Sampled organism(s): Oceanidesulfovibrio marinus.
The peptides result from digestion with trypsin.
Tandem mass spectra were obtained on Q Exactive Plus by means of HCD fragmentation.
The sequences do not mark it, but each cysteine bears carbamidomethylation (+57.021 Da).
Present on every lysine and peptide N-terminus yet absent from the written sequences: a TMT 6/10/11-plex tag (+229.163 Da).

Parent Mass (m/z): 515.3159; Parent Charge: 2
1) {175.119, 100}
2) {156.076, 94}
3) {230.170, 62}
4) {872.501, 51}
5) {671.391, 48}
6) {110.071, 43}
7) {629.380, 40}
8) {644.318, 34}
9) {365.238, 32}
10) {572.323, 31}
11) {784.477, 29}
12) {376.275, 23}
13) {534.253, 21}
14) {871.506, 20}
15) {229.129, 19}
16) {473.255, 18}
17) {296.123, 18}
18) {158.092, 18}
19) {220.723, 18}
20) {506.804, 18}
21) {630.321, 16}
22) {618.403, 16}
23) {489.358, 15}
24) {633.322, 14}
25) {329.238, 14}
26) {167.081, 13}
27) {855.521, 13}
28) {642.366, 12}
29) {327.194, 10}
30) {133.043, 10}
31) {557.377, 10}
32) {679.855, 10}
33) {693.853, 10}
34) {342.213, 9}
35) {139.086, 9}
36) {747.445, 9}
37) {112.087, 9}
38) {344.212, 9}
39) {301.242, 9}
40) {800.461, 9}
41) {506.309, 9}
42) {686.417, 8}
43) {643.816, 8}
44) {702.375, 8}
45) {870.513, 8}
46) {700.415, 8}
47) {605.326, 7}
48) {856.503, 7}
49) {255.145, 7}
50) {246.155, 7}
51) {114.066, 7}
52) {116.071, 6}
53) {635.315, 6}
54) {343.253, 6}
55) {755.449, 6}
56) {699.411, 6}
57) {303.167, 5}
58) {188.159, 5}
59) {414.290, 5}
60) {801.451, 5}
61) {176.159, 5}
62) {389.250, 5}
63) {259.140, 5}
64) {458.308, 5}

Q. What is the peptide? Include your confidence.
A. NEVVLAR
Estimated confidence: 0.99

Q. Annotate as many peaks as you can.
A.
175.119	y1
230.170	cleaved tag
671.391	b4
572.323	b3
784.477	b5
229.129	y2-NH3
473.255	b2
158.092	y1-NH3
506.804	parent-NH3++
855.521	b6
557.377	y5
342.213	y3-NH3
112.087	immonium R-NH3
344.212	b1
506.309	parent-H2O++
686.417	y6
246.155	y2
458.308	y4

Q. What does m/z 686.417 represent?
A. That's y6 at m/z 686.417, in other words the last 6 residues (EVVLAR), charge 1+.